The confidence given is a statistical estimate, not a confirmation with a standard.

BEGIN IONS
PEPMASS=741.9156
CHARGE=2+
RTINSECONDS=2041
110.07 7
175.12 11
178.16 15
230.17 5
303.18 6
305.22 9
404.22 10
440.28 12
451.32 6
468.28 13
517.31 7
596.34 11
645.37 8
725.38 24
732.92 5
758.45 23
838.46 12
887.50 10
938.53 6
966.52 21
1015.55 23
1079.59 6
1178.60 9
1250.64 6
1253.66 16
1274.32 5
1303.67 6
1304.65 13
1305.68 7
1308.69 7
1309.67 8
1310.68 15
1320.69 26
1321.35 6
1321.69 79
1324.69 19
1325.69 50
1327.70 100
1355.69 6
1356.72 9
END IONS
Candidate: (tmtpro)-YQELQITAGR
Match confidence: 99%
Other possibilities: none
Mods: a TMTpro tag on the N-terminus
Theoretical neutral mass: 1481.8163 Da
Precursor error: +0.2 ppm
Share of listed intensity explained: 32%
Species: Homo sapiens
Residues the ladder does not order: A8-G9
Fragment annotation: {"y1": 175.12, "y3": 303.18, "intact tag": 305.22, "y4": 404.22, "a1": 440.28, "b1": 468.28, "y5": 517.31, "b2": 596.34, "y6": 645.37, "b3": 725.38, "prec-H2O²⁺": 732.92, "y7": 758.45, "b4": 838.46, "y8": 887.50, "b5": 966.52, "y9": 1015.55}

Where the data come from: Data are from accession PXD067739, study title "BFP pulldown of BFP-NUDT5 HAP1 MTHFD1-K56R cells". The biological material was derived from Homo sapiens. Recorded for this sample: strain: HAP1; material: cells; genotype: MTHFD1 K56R; extract: BFP pulldown. The peptides result from digestion with trypsin. Spectra were acquired by HCD fragmentation; the instrument was Orbitrap Fusion Lumos.